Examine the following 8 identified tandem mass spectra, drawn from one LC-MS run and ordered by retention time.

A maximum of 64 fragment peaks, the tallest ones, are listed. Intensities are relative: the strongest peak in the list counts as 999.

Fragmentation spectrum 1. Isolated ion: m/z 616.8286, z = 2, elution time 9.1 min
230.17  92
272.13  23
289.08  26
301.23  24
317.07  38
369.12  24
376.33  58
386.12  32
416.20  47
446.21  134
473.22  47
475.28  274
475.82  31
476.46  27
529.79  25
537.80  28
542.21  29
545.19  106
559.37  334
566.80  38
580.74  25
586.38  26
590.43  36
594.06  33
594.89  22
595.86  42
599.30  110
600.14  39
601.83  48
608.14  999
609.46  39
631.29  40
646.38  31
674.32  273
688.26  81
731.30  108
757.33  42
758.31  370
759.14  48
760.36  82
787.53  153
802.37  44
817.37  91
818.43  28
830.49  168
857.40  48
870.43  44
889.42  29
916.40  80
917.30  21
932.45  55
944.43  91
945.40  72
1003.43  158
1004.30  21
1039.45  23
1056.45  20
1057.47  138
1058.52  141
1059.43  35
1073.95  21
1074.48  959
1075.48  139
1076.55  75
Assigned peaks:
272.13	y2-NH3
386.12	y3-NH3
446.21	b2
542.21	y5-NH3
545.19	b3
559.37	y5
608.14	parent-H2O(2+)
674.32	b4
688.26	y6
731.30	b5
787.53	y7
830.49	b6
916.40	y8
917.30	y8 13C
944.43	b7
1058.52	b8
1059.43	b8 13C
Interpretation: (+229.16)-SEVEGVNNR
Confidence: secure, 99%
Intensity explained: 43%
Protein match: Bifunctional protein GlmU (glmU, P0ACC8)
Peptide ends: one end was not made by the enzyme

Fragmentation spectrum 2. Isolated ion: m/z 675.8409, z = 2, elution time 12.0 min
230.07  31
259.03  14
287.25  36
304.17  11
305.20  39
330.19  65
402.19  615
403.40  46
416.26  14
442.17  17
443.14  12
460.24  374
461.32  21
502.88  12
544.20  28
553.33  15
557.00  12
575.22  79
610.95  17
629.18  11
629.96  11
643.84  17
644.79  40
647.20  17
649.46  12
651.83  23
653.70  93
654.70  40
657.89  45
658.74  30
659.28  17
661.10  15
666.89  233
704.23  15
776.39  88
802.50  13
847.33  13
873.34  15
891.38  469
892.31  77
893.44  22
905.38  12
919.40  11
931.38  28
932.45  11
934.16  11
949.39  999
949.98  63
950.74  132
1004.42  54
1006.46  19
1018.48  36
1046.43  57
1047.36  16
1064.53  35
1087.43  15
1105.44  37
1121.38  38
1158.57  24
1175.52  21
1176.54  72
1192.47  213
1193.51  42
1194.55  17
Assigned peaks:
287.25	b1
330.19	y3-NH3
402.19	b2
460.24	y4
461.32	y4 13C
575.22	y5
666.89	parent-H2O(2+)
776.39	b6
891.38	b7
931.38	y9-H2O
949.39	y9
1004.42	b8
1046.43	y10-H2O
1047.36	y10-H2O 13C
1064.53	y10
1105.44	b9
1158.57	b10-H2O
1176.54	b10
Interpretation: (+229.16)-GN(+0.98)GSTEDLTAR
Confidence: secure, 99%
Intensity explained: 70%
Protein match: Transcription termination factor Rho (rho, P0AG32)

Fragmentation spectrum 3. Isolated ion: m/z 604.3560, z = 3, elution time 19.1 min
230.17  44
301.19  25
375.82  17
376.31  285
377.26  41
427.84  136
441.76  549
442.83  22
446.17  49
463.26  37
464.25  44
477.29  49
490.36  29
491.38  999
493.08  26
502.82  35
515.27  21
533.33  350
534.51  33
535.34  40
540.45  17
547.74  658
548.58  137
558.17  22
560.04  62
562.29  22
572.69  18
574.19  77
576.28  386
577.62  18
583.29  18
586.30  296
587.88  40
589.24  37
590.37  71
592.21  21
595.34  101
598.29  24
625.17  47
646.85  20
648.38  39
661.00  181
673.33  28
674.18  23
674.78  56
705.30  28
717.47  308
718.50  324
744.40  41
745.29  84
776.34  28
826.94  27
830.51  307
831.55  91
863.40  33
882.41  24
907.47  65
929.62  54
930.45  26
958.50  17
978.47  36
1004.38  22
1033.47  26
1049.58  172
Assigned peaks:
376.31	y1
377.26	y1 13C
441.76	b7(2+)
491.38	y2 or b8(2+)
547.74	b9(2+)
562.29	y8(2+)
586.30	y3-H2O
595.34	b10-H2O(2+)
661.00	b11(2+)
717.47	y4
718.50	b12(2+)
745.29	b6
830.51	y5
831.55	y5 13C
882.41	b7
929.62	y6
930.45	y6 13C
1049.58	y7-NH3
Interpretation: (+229.16)-GAENSGHVILLDK(+229.16)
Confidence: secure, 99%
Intensity explained: 65%
Protein match: Phosphoglucosamine mutase (glmM, Q8X9L2)
Peptide ends: one end was not made by the enzyme

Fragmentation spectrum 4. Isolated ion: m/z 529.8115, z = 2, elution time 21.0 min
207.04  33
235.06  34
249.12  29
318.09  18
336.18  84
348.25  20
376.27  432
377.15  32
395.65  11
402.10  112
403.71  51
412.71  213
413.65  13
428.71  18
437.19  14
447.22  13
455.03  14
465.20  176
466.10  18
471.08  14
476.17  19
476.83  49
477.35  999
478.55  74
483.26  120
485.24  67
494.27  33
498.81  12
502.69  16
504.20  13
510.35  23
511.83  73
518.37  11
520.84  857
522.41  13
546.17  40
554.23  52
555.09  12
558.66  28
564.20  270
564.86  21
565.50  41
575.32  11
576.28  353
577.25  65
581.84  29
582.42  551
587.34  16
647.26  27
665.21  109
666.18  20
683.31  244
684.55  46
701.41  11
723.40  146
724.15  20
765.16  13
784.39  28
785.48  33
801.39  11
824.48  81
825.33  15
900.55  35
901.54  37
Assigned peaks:
207.04	a2
235.06	b2
336.18	b3
376.27	y1
377.15	y1 13C
412.71	y5(2+)
465.20	b4-H2O
466.10	b4-H2O 13C
477.35	y2
483.26	b4
520.84	parent-H2O(2+)
564.20	b5-H2O
576.28	y3
577.25	y3 13C
582.42	b5
665.21	b6-H2O
666.18	b6-H2O 13C
683.31	b6
723.40	y4
824.48	y5
825.33	y5 13C
Interpretation: SFTFVTK(+229.16)
Confidence: secure, 98%
Intensity explained: 80%
Protein match: Large ribosomal subunit protein uL11 (rplK, P0A7J9)

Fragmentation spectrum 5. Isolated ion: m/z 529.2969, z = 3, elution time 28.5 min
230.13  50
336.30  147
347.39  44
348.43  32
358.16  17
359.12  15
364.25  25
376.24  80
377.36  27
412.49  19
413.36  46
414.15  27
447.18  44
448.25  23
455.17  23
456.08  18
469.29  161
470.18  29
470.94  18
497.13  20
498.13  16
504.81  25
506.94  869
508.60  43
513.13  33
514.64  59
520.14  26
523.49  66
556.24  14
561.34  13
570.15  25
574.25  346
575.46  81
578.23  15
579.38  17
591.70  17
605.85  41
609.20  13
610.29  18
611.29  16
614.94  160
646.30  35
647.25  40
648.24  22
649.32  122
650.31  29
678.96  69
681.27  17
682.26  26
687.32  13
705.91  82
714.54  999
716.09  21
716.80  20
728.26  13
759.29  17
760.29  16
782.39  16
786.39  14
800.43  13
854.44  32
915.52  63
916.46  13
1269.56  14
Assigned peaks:
376.24	y1
377.36	y1 13C
447.18	y2
469.29	b6(2+)
504.81	b7(2+)
506.94	y7(2+)
523.49	parent-H2O(3+)
570.15	b8(2+)
574.25	b3
614.94	y9(2+)
649.32	y4
650.31	y4 13C
786.39	b5
Interpretation: (+229.16)-QTDLVEAMAK(+229.16) with a sodium ion in place of a proton (+21.982 Da) (unlocalised)
Confidence: probable, 90%
Protein match: 2-dehydro-3-deoxyphosphooctonate aldolase (kdsA, Q8XDE7)

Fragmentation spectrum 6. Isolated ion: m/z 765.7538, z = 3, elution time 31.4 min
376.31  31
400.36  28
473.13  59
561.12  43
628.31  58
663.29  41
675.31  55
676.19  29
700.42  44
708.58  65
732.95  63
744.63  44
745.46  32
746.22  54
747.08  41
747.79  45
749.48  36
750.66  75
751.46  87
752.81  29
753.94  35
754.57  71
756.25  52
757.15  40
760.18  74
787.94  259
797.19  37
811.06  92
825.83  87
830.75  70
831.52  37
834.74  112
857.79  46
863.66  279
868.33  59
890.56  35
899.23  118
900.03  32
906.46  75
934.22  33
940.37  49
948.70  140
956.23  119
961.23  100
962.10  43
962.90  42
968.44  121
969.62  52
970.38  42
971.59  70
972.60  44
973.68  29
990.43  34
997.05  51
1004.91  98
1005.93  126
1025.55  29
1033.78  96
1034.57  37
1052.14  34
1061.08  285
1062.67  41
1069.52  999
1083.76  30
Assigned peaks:
376.31	y1
400.36	b2
628.31	b4
675.31	y4
676.19	y4 13C
811.06	b13(2+)
834.74	y13(2+)
899.23	y14(2+)
940.37	y6
948.70	y15(2+)
971.59	b7
972.60	b7 13C
1004.91	y16(2+)
Interpretation: (+229.16)-GLVEQTNASLLNENANK(+229.16) with a sodium ion in place of a proton (+21.982 Da); the site is not settled
Confidence: probable, 90%
Protein match: Anaerobic ribonucleoside-triphosphate reductase (nrdD, P28903)

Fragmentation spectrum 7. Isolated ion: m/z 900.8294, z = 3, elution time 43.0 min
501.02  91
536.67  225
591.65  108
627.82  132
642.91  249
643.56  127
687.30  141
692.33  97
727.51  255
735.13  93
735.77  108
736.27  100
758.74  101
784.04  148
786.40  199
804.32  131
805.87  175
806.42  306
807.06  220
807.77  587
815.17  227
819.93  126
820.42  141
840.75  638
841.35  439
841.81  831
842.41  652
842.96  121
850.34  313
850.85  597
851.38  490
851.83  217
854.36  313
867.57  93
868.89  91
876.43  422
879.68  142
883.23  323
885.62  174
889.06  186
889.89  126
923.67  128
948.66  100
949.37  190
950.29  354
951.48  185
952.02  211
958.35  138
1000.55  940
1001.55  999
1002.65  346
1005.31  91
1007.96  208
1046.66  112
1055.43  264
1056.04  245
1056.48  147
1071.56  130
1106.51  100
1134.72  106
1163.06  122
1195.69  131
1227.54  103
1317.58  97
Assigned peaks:
501.02	y7(2+)
642.91	b9(2+)
692.33	b10(2+)
735.77	b11(2+)
786.40	y5-H2O
804.32	y5
815.17	b13(2+)
850.85	b14(2+)
885.62	y6-H2O
948.66	b16(2+)
1000.55	y7
1055.43	b18(2+)
1071.56	y8
1163.06	b20(2+)
Interpretation: (+229.16)-HIIQGPMYDVSGTAPVNVTNK(+229.16) picked at isotope +1
Confidence: probable, 85%
Intensity explained: 22%
Protein match: Thiol:disulfide interchange protein DsbC (dsbC, P0AEG7)

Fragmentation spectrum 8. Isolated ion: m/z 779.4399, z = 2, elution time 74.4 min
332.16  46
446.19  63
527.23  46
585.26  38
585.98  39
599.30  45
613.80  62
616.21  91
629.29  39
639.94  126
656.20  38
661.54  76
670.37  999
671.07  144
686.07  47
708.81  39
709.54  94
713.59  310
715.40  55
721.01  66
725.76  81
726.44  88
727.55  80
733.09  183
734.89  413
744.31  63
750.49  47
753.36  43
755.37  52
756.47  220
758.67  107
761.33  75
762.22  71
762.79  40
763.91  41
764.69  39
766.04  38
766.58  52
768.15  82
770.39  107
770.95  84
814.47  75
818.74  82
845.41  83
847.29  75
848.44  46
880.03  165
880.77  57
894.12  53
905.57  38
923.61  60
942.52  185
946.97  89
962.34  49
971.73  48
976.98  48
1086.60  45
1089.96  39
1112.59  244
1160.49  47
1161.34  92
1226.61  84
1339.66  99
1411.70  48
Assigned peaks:
332.16	y3
446.19	y4
585.26	b3
599.30	y6-NH3
616.21	y6
713.59	b4
744.31	y7
770.39	parent-H2O(2+)
814.47	b5
845.41	y8
942.52	b6
1086.60	y10
1112.59	b8
1226.61	b9
1339.66	b10
Interpretation: (+229.16)-EILQTQGLNIEA
Confidence: secure, 99%
Intensity explained: 25%
Protein match: RNA polymerase sigma factor RpoS (rpoS, P13445)
Peptide ends: one end was not made by the enzyme

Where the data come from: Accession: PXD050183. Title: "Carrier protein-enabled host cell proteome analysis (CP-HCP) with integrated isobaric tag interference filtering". The sample under study is from Escherichia coli. Sample conditions: strain: DH5-alpha; material: cell lysate digest; medium: LB broth. Enzyme used for proteolysis: trypsin. Acquisition: CID on Orbitrap Fusion. Expect fragment mass errors of up to 0.5 m/z.